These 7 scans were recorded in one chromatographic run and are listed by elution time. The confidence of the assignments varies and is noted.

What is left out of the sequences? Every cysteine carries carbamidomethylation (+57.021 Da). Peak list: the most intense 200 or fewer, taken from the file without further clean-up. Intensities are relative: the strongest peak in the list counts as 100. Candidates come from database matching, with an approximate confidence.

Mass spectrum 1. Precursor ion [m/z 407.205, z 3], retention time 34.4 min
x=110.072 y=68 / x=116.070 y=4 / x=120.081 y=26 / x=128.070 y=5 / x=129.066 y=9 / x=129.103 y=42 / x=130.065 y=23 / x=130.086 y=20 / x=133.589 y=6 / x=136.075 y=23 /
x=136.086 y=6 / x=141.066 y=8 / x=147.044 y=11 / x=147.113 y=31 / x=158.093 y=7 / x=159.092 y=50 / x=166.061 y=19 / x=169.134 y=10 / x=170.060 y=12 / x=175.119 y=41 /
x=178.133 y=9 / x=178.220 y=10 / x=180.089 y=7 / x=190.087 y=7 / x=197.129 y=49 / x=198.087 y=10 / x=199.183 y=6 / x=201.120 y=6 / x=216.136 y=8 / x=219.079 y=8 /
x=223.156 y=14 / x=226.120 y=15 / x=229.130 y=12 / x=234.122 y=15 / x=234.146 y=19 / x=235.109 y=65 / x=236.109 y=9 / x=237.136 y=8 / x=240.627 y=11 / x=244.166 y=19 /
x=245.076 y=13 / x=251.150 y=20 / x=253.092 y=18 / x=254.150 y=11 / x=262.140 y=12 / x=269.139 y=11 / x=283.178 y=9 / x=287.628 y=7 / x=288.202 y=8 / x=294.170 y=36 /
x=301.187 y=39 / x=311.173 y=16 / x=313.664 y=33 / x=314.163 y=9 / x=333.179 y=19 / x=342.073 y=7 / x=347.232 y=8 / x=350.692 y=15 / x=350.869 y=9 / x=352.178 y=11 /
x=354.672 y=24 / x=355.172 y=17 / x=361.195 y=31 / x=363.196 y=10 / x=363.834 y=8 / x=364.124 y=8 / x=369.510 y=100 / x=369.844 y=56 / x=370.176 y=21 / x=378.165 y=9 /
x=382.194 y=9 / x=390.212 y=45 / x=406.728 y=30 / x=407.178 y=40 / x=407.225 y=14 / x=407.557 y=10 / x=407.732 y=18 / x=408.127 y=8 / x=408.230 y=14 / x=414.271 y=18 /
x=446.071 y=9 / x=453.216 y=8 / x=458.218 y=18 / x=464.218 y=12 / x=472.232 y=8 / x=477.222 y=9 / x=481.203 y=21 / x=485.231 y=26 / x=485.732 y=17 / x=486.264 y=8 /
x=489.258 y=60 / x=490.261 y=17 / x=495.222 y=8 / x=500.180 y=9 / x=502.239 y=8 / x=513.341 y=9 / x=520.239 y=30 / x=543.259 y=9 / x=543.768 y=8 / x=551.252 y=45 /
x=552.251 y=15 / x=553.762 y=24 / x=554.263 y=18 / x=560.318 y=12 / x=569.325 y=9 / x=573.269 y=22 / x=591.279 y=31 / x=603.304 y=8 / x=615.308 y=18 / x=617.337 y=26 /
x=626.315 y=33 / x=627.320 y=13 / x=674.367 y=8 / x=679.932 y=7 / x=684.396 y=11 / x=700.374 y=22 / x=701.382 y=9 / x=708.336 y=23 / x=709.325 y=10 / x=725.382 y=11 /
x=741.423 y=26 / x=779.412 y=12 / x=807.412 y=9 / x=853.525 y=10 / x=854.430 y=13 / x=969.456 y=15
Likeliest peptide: LHDEVHQWR
Confidence: high, 99%
Alternative assignments: none in contention
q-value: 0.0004 | Protein: Neuroendocrine convertase 2 (Pcsk2, P21661)
Interpreted peaks: 175.12 (y1), 361.20 (y2), 489.26 (y3), 626.32 (y4), 313.66 (y4²⁺), 725.38 (y5), 363.20 (y5²⁺), 854.43 (y6), 969.46 (y7), 485.23 (y7²⁺), 553.76 (y8²⁺), 369.51 (y8³⁺), 251.15 (b2), 495.22 (b4), 158.09 (y1-NH3), 472.23 (y3-NH3), 223.16 (a2), 481.20 (internal HDEV), 110.07 (Imm-H), 159.09 (Imm-W), 314.16 (y4²⁺ 13C), 369.84 (y8³⁺ 13C), 370.18 (y8³⁺ 13C2), 485.73 (y7²⁺ 13C), 490.26 (y3 13C), 554.26 (y8²⁺ 13C), 627.32 (y4 13C)

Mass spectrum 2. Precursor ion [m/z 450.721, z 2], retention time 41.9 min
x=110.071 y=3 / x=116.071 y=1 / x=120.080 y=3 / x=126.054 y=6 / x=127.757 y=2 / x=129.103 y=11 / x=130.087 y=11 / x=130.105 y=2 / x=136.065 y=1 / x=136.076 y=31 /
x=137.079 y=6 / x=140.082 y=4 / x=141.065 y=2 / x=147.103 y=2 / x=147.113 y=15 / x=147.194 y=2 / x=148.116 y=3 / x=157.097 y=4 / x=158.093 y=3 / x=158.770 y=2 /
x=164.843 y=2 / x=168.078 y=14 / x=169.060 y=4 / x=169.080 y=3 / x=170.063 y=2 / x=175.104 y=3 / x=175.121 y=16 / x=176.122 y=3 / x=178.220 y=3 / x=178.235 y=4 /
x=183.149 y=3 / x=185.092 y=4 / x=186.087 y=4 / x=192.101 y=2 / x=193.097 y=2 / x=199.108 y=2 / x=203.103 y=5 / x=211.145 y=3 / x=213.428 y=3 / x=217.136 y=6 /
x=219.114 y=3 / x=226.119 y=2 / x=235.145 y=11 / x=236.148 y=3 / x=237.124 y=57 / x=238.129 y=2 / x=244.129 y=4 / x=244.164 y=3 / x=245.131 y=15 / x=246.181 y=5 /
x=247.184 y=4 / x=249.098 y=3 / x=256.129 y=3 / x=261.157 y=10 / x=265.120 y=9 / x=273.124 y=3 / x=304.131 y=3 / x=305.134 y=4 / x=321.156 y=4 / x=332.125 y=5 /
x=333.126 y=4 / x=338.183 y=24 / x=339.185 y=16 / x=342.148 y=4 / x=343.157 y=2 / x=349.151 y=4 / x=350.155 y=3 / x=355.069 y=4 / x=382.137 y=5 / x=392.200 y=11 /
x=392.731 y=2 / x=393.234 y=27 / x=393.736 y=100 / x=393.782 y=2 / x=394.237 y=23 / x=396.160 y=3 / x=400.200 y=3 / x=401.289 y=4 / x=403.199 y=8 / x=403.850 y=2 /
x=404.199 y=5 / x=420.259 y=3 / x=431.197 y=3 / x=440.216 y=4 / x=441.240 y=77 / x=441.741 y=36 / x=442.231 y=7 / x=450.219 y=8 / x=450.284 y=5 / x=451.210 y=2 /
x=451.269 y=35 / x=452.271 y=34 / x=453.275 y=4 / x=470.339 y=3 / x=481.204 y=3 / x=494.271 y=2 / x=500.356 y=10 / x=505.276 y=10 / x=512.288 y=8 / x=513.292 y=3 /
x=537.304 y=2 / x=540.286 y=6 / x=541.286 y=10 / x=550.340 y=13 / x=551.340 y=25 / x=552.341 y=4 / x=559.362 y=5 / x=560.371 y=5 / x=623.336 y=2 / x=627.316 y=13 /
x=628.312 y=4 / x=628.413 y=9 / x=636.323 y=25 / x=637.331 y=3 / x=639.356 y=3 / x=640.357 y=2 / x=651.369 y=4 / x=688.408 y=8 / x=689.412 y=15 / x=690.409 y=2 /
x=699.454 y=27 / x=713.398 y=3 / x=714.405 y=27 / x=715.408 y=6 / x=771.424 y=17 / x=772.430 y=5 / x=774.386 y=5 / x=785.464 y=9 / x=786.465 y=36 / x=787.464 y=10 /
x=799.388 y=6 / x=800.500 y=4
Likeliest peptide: TYMIMNK
Confidence: medium, 80%
Alternative assignments: none in contention
Interpreted peaks: 147.11 (y1), 261.16 (y2), 392.20 (y3), 636.32 (y5), 799.39 (y6), 400.20 (y6²⁺), 265.12 (b2), 396.16 (b3), 129.10 (y1-H2O), 130.09 (y1-NH3), 244.13 (y2-NH3), 237.12 (a2), 136.08 (Imm-Y), 130.11 (y1-H2O 13C), 137.08 (Imm-Y 13C), 148.12 (y1 13C), 238.13 (a2 13C), 637.33 (y5 13C)

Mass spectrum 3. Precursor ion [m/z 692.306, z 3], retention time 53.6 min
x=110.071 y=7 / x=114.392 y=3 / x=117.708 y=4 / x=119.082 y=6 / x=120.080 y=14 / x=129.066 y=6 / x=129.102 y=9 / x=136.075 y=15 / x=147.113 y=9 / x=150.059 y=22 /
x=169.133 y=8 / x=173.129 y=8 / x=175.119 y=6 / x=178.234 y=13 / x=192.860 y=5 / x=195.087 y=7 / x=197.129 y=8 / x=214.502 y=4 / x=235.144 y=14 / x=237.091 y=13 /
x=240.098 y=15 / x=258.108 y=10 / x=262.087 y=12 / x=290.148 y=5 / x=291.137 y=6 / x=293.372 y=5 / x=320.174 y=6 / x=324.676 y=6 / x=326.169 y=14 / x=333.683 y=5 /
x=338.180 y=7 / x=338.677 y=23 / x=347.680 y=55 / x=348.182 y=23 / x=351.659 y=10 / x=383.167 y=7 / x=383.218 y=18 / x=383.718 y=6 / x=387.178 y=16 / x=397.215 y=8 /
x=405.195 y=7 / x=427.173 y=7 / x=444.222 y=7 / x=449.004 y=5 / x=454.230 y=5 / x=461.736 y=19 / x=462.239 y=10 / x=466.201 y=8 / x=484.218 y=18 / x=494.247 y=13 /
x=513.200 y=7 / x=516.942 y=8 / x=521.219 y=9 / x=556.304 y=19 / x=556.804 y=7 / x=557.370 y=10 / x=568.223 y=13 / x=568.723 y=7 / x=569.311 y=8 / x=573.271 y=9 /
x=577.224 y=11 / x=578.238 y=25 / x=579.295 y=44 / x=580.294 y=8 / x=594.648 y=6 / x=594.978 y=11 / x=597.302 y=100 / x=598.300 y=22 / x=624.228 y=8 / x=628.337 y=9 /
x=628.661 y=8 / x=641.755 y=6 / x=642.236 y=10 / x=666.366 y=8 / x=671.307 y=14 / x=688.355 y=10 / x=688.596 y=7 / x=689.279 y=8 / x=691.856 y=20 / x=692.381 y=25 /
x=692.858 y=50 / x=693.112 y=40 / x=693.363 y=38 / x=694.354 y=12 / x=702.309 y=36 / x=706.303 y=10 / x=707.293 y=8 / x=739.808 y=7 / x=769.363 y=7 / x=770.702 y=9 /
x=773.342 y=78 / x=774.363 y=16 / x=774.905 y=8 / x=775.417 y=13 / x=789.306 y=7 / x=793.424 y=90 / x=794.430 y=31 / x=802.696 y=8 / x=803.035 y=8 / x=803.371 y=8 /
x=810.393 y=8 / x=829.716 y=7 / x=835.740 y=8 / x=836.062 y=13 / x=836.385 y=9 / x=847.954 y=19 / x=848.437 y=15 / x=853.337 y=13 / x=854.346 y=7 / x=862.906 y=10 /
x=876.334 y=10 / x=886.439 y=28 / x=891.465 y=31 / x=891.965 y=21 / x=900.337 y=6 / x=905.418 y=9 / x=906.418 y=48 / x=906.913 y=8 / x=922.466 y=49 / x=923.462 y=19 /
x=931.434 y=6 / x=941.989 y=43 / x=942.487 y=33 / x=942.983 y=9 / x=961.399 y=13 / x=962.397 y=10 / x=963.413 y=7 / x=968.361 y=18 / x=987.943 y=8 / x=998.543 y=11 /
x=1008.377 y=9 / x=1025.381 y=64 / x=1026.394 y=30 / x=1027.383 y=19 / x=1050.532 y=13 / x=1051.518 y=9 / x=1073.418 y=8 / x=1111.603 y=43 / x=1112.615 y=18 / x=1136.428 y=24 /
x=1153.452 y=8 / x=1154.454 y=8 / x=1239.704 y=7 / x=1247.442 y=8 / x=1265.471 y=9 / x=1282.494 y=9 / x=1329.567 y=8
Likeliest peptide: SGTHTLPVEQGDM[+15.9949]QGHFSM
Confidence: high, 99%
Alternative assignments: none in contention
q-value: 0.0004 | Protein: Alpha-2-macroglobulin (A2M, Q7SIH1)
Interpreted peaks: 150.06 (y1), 237.09 (y2), 521.22 (y4), 578.24 (y5), 706.30 (y6), 853.34 (y7), 427.17 (y7²⁺), 968.36 (y8), 1025.38 (y9), 513.20 (y9²⁺), 1153.45 (y10), 577.22 (y10²⁺), 1282.49 (y11), 641.76 (y11²⁺), 739.81 (y13²⁺), 383.17 (b4), 484.22 (b5), 597.30 (b6), 694.35 (b7), 347.68 (b7²⁺), 793.42 (b8), 397.22 (b8²⁺), 922.47 (b9), 461.74 (b9²⁺), 1050.53 (b10), 689.28 (y6-NH3), 1136.43 (y10-NH3), 568.22 (y10-H2O²⁺), 1265.47 (y11-NH3), 466.20 (b5-H2O), 579.30 (b6-H2O), 290.15 (b6-H2O²⁺), 338.68 (b7-H2O²⁺), 775.42 (b8-H2O), 169.13 (internal PV-CO), 195.09 (internal GH), 197.13 (internal PV), 240.10 (internal EQ-H2O), 258.11 (internal EQ), 454.23 (internal PVEQ), 110.07 (Imm-H), 120.08 (Imm-F), 348.18 (b7²⁺ 13C), 462.24 (b9²⁺ 13C), 568.72 (y10-H2O²⁺ 13C), 580.29 (b6-H2O 13C), 794.43 (b8 13C), 854.35 (y7 13C), 923.46 (b9 13C), 1026.39 (y9 13C), 1154.45 (y10 13C)

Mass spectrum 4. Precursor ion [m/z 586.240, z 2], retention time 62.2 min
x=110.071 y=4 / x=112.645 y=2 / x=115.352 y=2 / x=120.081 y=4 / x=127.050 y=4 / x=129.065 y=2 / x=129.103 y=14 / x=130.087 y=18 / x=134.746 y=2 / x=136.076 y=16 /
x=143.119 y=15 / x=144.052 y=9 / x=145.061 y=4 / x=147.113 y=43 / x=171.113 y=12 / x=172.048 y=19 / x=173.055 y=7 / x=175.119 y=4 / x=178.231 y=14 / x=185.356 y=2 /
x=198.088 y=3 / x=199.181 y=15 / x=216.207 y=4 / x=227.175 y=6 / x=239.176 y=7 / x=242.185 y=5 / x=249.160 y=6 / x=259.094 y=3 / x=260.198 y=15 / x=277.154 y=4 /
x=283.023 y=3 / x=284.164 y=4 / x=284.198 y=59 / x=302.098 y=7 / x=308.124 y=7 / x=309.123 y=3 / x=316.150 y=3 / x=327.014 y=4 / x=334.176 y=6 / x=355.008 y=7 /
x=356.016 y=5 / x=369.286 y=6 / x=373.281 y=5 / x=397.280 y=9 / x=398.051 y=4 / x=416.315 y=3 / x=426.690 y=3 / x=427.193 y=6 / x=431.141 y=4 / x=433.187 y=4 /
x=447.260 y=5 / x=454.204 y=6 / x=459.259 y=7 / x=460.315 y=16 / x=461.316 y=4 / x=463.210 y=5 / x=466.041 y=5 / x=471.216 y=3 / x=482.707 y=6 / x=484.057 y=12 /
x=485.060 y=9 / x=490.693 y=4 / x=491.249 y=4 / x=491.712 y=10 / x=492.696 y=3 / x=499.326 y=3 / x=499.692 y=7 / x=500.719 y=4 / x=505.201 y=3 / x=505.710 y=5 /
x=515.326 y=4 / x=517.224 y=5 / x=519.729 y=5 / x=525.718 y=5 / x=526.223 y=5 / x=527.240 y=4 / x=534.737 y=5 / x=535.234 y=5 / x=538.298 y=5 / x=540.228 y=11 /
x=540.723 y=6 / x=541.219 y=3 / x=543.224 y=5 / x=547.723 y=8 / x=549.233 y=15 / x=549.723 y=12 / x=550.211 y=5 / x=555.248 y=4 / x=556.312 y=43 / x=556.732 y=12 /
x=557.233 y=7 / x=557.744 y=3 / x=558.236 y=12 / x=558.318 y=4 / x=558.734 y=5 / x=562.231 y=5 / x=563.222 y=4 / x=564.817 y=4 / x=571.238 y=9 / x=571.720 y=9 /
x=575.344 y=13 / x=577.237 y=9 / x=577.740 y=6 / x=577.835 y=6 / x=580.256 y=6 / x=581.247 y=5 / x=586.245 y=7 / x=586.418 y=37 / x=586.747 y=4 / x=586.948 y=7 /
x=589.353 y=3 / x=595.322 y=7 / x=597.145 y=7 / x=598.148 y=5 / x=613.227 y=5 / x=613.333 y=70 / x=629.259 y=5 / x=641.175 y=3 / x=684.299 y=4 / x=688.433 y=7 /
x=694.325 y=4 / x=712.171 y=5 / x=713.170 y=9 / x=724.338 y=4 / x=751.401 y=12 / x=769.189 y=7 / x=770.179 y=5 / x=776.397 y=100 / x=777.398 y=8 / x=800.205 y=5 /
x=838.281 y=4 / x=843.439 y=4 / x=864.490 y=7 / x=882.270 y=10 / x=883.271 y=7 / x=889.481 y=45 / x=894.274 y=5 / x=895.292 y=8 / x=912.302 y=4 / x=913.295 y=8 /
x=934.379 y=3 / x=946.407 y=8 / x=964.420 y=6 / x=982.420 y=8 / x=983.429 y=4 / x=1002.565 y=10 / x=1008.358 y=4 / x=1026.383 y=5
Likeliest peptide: GDEELDSLIK + an iron(III) ion in place of three protons (+52.911 Da) (site open)
Confidence: fairly high, 90%
Alternative assignments: none in contention
Interpreted peaks: 147.11 (y1), 260.20 (y2), 373.28 (y3), 460.32 (y4), 575.34 (y5), 688.43 (y6), 173.06 (b2), 302.10 (b3), 484.06 (b4), 597.15 (b5), 712.17 (b6), 912.30 (b8), 129.10 (y1-H2O), 130.09 (y1-NH3), 242.19 (y2-H2O), 558.32 (y5-NH3), 426.69 (y7-H2O²⁺), 491.71 (y8-NH3²⁺), 466.04 (b4-H2O), 894.27 (b8-H2O), 145.06 (a2), 577.24 (p-H2O²⁺), 586.25 (p²⁺), 461.32 (y4 13C), 577.74 (p-H2O²⁺ 13C), 586.75 (p²⁺ 13C), 598.15 (b5 13C)

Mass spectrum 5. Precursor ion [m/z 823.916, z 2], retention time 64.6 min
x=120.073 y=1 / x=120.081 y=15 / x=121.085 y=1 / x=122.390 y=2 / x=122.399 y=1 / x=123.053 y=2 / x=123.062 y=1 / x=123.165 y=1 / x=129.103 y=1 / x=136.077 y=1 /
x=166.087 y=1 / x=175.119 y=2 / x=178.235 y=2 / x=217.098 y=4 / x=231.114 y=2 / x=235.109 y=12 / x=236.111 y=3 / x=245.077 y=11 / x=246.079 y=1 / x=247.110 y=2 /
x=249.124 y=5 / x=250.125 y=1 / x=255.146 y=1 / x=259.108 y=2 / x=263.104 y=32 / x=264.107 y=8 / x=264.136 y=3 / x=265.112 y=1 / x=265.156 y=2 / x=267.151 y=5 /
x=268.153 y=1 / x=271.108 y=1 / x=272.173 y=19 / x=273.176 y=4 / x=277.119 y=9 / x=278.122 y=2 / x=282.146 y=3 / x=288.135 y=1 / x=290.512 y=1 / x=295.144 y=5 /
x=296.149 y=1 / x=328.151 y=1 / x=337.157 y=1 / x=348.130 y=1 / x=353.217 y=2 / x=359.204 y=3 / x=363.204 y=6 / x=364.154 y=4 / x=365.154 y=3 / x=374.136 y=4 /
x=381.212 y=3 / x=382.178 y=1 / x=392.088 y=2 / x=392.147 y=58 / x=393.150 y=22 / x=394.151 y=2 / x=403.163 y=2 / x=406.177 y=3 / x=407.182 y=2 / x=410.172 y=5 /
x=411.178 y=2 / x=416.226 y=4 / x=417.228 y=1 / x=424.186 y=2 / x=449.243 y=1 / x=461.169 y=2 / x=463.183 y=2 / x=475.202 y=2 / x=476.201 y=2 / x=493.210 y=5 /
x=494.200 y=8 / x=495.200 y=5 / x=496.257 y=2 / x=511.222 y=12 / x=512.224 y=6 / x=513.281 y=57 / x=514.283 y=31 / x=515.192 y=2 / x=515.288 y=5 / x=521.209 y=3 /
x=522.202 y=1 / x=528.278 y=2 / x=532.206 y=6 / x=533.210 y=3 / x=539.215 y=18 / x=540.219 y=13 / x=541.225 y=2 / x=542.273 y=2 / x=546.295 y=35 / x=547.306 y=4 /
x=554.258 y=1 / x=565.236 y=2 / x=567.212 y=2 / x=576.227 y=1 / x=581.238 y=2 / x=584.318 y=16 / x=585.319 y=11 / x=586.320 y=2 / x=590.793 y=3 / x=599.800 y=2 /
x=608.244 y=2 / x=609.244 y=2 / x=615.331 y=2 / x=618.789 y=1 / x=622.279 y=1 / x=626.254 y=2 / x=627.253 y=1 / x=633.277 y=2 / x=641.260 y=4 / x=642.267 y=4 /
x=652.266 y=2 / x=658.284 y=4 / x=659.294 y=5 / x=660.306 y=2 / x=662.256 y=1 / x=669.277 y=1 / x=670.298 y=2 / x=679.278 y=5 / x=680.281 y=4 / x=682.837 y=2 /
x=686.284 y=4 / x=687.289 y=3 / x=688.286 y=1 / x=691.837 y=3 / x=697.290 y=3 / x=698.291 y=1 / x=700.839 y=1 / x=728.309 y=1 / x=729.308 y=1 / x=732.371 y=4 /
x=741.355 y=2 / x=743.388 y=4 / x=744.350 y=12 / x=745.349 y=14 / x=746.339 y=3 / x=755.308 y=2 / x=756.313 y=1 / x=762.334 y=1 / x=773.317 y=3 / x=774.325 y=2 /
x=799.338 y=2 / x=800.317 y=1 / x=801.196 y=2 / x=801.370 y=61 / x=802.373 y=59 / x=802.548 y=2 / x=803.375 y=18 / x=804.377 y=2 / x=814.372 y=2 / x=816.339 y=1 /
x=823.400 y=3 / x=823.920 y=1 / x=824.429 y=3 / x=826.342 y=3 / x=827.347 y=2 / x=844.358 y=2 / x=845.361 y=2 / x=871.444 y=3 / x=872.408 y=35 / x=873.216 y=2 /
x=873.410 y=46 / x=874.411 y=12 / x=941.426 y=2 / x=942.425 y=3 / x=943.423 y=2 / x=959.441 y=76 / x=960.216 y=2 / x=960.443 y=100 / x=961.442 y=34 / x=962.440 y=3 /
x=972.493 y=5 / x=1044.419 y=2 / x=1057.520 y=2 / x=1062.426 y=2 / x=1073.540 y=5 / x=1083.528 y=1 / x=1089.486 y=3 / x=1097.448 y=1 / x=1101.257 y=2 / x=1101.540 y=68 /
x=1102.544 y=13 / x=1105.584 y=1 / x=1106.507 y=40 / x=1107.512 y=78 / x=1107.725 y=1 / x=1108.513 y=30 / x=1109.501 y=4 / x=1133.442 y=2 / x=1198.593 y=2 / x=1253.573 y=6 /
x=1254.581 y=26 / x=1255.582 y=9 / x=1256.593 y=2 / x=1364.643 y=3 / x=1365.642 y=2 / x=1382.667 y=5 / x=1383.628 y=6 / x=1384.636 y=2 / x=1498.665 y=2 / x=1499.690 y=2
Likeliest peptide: VREVMQGATEPPSVF
Confidence: medium, 70%
Alternative assignments: none in contention
Interpreted peaks: 166.09 (y1), 265.16 (y2), 449.24 (y4), 546.30 (y5), 615.33 (b5), 743.39 (b6), 871.44 (b8), 972.49 (b9), 1101.54 (b10), 1198.59 (b11), 599.80 (b11²⁺), 1382.67 (b13), 691.84 (b13²⁺), 528.28 (y5-H2O), 1083.53 (b10-H2O), 542.27 (b10-H2O²⁺), 590.79 (b11-H2O²⁺), 682.84 (b13-H2O²⁺), 732.37 (b14-H2O²⁺), 1073.54 (a10), 823.92 (p²⁺), 120.08 (Imm-F), 121.09 (Imm-F 13C), 1102.54 (b10 13C)

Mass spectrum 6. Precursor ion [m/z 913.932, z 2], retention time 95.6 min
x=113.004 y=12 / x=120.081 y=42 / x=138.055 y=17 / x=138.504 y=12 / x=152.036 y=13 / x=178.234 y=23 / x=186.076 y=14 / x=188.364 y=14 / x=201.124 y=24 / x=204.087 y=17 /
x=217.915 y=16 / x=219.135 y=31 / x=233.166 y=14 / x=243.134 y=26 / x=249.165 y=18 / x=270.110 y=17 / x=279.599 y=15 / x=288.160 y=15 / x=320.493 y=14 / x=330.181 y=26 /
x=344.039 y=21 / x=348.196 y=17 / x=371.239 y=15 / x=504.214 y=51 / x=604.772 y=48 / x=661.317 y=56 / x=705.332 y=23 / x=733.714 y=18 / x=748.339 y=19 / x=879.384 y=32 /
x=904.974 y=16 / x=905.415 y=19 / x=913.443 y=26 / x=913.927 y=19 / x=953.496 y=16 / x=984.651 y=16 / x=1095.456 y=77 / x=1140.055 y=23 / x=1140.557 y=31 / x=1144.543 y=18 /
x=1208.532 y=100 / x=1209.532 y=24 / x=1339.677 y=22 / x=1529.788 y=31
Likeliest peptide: M[+15.9949]LDQPFMTDIIEASSI
Confidence: fairly high, 90%
Alternative assignments: none in contention
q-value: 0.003 | Protein: Neuroendocrine convertase 2 (Pcsk2, P21661)
Interpreted peaks: 219.14 (y2), 504.21 (b4), 748.34 (b6), 879.38 (b7), 1095.46 (b9), 1208.53 (b10), 201.12 (y2-H2O), 288.16 (y3-H2O), 1144.54 (b10-CH4SO), 905.42 (p-NH3²⁺), 243.13 (internal IE), 705.33 (internal PFMTDI), 120.08 (Imm-F), 1209.53 (b10 13C)

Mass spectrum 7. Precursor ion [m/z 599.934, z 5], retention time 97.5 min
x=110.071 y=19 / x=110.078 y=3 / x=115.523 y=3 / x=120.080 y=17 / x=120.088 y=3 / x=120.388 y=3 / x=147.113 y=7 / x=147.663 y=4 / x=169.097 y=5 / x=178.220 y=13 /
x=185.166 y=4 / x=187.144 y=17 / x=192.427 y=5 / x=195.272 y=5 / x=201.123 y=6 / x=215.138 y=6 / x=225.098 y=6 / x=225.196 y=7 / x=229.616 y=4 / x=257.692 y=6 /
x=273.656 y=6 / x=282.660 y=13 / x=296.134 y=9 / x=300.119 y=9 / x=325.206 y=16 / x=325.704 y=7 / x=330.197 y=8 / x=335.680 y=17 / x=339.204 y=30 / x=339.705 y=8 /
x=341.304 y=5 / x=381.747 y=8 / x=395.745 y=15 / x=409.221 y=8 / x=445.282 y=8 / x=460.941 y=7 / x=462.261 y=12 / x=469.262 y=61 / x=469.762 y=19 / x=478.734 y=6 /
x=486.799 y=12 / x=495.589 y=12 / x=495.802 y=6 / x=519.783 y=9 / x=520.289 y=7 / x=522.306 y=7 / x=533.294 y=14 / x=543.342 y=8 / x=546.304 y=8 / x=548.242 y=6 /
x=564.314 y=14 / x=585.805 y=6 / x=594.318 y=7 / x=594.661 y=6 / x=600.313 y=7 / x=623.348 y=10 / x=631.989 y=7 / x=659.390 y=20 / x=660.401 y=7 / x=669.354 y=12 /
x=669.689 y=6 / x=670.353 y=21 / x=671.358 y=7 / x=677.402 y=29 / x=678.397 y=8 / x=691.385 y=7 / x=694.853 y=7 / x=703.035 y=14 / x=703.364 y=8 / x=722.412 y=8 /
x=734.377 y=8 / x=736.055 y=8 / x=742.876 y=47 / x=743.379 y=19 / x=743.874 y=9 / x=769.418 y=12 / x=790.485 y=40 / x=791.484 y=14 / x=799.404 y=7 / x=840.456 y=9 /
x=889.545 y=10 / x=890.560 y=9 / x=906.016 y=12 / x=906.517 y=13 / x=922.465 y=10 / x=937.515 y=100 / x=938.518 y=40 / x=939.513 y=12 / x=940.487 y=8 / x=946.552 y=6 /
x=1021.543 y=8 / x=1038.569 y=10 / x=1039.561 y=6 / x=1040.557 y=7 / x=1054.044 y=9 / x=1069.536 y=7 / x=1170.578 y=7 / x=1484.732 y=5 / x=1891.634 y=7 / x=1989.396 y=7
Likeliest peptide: [+26.0157]-LLSHSLLVTLASHLPSDFTPAVHASLDK
Confidence: fairly high, 90%
Alternative assignments: none in contention
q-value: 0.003 | Protein: Hemoglobin subunit alpha (HBA, P01966)
Interpreted peaks: 147.11 (y1), 462.26 (y4), 533.29 (y5), 670.35 (y6), 335.68 (y6²⁺), 769.42 (y7), 840.46 (y8), 937.52 (y9), 469.26 (y9²⁺), 1038.57 (y10), 519.78 (y10²⁺), 1484.73 (y14), 742.88 (y14²⁺), 495.59 (y14³⁺), 799.40 (y15²⁺), 669.35 (y19³⁺), 1054.04 (y20²⁺), 703.04 (y20³⁺), 736.06 (y21³⁺), 564.31 (b5), 282.66 (b5²⁺), 677.40 (b6), 339.20 (b6²⁺), 790.49 (b7), 395.75 (b7²⁺), 889.55 (b8), 445.28 (b8²⁺), 495.80 (b9²⁺), 906.02 (b17²⁺), 1021.54 (y10-NH3), 546.30 (b5-H2O), 273.66 (b5-H2O²⁺), 659.39 (b6-H2O), 330.20 (b6-H2O²⁺), 486.80 (b9-H2O²⁺), 543.34 (b10-H2O²⁺), 225.20 (a2), 169.10 (internal PA), 187.14 (internal TL-CO), 201.12 (internal LS), 215.14 (internal TL), 225.10 (internal SH), 296.13 (internal ASH), 300.12 (internal PSD), 409.22 (internal LASH), 110.07 (Imm-H), 120.08 (Imm-F), 339.71 (b6²⁺ 13C), 469.76 (y9²⁺ 13C), 520.29 (y10²⁺ 13C), 669.69 (y19³⁺ 13C), 671.36 (y6 13C), 703.36 (y20³⁺ 13C), 743.38 (y14²⁺ 13C), 743.87 (y14²⁺ 13C2), 791.48 (b7 13C), 906.52 (b17²⁺ 13C), 938.52 (y9 13C), 939.51 (y9 13C2)

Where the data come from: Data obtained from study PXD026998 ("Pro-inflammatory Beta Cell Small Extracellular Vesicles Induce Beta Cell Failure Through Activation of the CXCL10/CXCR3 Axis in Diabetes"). The sample derives from Mus musculus. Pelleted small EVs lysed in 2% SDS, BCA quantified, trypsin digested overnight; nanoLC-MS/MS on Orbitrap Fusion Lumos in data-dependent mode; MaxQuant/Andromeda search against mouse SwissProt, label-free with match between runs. Sample conditions: strain: MIN6; material: small extracellular vesicles from beta cells. Digestion was done with trypsin. Mass spectrometer: Orbitrap Fusion Lumos. Fragmentation method: HCD.